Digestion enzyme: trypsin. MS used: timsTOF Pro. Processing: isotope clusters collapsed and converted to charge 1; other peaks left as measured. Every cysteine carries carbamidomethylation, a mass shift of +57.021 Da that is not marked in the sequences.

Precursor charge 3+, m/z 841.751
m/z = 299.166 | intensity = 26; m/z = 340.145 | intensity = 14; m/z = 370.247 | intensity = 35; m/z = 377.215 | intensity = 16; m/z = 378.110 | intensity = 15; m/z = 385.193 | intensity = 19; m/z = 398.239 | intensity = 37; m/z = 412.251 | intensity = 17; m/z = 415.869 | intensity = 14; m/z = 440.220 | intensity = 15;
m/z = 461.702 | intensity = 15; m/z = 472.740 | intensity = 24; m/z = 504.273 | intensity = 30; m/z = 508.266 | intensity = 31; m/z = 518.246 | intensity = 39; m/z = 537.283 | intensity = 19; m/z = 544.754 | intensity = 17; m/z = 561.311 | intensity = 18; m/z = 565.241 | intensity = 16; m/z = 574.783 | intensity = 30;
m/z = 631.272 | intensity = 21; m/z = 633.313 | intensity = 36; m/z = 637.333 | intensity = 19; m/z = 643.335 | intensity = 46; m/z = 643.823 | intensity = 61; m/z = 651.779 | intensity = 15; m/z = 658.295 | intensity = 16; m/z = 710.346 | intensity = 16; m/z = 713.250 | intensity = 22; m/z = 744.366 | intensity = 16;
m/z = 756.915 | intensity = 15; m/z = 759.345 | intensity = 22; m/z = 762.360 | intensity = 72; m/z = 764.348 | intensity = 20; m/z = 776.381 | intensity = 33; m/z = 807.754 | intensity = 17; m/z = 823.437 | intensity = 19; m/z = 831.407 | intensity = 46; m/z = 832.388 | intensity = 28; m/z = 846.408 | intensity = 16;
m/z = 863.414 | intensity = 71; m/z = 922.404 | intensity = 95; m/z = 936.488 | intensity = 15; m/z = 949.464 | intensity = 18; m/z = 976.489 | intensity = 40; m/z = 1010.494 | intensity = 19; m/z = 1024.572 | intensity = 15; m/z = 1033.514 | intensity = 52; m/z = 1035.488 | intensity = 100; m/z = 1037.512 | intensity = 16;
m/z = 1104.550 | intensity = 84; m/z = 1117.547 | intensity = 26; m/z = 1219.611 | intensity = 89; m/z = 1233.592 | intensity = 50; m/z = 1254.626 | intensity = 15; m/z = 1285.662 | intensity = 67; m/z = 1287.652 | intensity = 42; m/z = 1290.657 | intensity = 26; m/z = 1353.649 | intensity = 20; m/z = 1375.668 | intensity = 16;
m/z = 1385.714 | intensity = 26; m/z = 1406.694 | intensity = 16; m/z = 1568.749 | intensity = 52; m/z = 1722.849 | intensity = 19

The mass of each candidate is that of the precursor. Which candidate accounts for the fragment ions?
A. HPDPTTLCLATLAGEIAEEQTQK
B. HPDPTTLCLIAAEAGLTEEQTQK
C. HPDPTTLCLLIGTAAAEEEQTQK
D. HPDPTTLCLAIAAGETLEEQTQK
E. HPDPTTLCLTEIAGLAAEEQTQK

B; HPDPTTLCLIAAEAGLTEEQTQK. How many b and y ions match? 8 for A, 18 for B, 10 for C, 12 for D and 8 for E.

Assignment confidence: secure, 99%
Fragment annotation:
ion	m/z
y4	504.273
y5	633.313
y6	762.360
y7	863.414
y8	976.489
y9	1033.514
y10	1104.550
y11	1233.592
y13	1375.668
b8	922.404
b8++	461.702
b9	1035.488
b9++	518.246
b10++	574.783
b11	1219.611
b12	1290.657
b13++	710.346
b19++	1010.494
y12-H2O++	643.823
b6-H2O	631.272
b7-H2O	744.366